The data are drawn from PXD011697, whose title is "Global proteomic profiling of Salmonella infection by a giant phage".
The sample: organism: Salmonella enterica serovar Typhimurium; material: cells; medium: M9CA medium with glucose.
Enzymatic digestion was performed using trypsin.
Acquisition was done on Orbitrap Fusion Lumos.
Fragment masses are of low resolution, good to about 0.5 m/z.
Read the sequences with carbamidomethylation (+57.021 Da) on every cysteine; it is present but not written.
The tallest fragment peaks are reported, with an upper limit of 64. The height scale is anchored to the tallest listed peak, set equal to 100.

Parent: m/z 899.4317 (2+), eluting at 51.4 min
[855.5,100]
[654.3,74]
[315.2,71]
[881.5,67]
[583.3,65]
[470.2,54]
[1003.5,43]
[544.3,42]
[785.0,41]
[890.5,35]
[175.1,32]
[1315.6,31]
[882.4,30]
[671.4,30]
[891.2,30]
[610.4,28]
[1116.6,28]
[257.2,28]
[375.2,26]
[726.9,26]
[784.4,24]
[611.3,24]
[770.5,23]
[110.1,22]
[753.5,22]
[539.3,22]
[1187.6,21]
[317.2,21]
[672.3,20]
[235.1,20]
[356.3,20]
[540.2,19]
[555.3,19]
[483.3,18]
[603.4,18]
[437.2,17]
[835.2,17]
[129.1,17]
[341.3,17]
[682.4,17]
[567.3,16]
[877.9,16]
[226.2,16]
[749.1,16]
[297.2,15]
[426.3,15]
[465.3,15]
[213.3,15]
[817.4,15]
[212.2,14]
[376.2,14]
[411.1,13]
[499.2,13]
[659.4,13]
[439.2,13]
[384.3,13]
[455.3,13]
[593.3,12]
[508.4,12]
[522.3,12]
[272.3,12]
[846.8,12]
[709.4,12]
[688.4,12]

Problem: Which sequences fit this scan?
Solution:
- EESHGAALGEEEVALTR | 99%

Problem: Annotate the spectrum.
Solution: imm. H 110.1 | y1 175.1 | a4 455.3 | b4 483.3 | b5-H2O 522.3 | b5 540.2 | a6 583.3 | b6-H2O 593.3 | b6 611.3 | a7 654.3 | y6-NH3 671.4 | b7 682.4 | y6 688.4 | y14^2 726.9 | y15^2 770.5 | y7 817.4 | prec-H2O^2 890.5 | y9 1003.5 | y10 1116.6 | y11 1187.6 | y13 1315.6

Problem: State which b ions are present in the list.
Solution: b4, b5, b6 and b7.

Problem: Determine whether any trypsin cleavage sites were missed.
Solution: Missed cleavages: none.

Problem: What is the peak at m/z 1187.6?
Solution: Identity of m/z 1187.6: y11 - the last 11 residues (ALGEEEVALTR), charge 1+.

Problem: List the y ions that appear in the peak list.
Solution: y1, y6, y7, y9, y10, y11, y13, y14 and y15.